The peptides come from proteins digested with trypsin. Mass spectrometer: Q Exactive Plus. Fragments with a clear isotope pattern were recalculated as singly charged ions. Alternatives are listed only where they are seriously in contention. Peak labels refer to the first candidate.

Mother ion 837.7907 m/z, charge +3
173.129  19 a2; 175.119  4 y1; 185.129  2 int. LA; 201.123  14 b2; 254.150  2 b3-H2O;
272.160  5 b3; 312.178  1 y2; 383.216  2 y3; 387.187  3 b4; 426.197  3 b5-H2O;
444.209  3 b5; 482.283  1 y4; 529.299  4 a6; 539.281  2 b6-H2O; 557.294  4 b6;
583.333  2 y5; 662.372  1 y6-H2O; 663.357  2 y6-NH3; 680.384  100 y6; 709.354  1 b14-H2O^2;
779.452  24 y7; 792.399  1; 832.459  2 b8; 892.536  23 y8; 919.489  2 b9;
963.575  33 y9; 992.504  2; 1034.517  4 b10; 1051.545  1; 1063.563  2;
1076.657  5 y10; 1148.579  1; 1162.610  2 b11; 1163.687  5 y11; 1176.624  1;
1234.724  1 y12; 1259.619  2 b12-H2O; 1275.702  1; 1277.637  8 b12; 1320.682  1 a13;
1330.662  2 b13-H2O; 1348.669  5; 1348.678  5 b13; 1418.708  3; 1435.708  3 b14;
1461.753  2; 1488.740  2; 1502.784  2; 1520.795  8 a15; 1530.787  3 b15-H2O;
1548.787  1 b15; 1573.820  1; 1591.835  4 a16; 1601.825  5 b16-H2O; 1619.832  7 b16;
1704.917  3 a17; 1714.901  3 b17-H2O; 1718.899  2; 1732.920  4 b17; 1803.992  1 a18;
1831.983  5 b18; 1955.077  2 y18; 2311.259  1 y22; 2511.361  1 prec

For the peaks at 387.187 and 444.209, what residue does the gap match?
Peak-to-peak difference 57.022; matches glycine (G), residue mass 57.021.

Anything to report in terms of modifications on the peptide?
The answer is no.

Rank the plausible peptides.
SLADGIKFSDKDASIALVPTVAHR, very strong, 99%

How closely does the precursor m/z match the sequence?
The expected m/z is 837.7904, making the error +0.4 ppm.

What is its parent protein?
2,3-bisphosphoglycerate-independent phosphoglycerate mutase (apgM, A0A060HI05), residues 134 to 157.

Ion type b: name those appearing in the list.
b2, b3, b4, b5, b6, b8, b9, b10, b11, b12, b13, b14, b15, b16, b17 and b18.